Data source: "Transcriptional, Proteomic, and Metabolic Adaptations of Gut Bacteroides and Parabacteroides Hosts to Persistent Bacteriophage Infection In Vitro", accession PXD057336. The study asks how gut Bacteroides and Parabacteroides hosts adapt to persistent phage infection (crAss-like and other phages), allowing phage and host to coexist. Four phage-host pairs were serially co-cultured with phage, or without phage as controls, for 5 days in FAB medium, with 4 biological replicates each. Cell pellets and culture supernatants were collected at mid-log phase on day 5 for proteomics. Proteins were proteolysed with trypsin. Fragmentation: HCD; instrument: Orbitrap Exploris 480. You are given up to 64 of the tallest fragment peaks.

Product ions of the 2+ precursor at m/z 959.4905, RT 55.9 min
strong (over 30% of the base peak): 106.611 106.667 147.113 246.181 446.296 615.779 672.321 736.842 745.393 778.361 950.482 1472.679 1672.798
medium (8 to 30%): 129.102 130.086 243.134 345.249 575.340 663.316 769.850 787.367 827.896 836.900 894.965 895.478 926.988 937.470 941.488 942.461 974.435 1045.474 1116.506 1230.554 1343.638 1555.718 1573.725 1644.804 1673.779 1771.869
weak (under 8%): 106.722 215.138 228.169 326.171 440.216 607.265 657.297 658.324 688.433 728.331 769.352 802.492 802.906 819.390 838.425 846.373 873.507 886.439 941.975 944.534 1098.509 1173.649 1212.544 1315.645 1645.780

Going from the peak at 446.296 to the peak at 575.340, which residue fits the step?
Measured gap 129.044 versus residue mass 129.043: a match to glutamate (E).

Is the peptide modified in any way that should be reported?
Yes. On the peptide: carbamidomethylation on C5.

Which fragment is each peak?
* 950.482 = p-H2O 2+
* 745.393 = y13 2+
* 778.361 = b14-H2O 2+
* 246.181 = y2
* 615.779 = b11 2+
* 147.113 = y1
* 1472.679 = b13
* 672.321 = b12 2+
* 1672.798 = b15
* 736.842 = b13 2+
* 446.296 = y4
* 787.367 = b14 2+
* 1230.554 = b11
* 1343.638 = b12
* 1116.506 = b10
* 827.896 = b15-H2O 2+
* 129.102 = y1-H2O
* 1045.474 = b9
* 1771.869 = b16
* 345.249 = y3
* 1573.725 = b14
* 575.340 = y5
* 894.965 = y16 2+
* 130.086 = y1-NH3
* 974.435 = b8
* 663.316 = b12-H2O 2+
* 1644.804 = a15
* 243.134 = b2
* 836.900 = b15 2+
* 1555.718 = b14-H2O
* 215.138 = a2
* 728.331 = b13-NH3 2+
* 873.507 = y8
* 1315.645 = a12
* 886.439 = b16 2+
* 228.169 = y2-H2O
* 944.534 = y9
* 1173.649 = y11
* 838.425 = y15 2+
* 1212.544 = b11-H2O
* 846.373 = b7
* 607.265 = b11-NH3 2+
* 802.906 = y14 2+
* 1098.509 = b10-H2O

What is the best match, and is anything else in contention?
  ELADC(cam)RTQAANIETVVK: high, 99%

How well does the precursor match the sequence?
The error is +2.0 ppm relative to the theoretical m/z of 959.4886.

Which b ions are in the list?
b2, b7, b8, b9, b10, b11, b12, b13, b14, b15 and b16.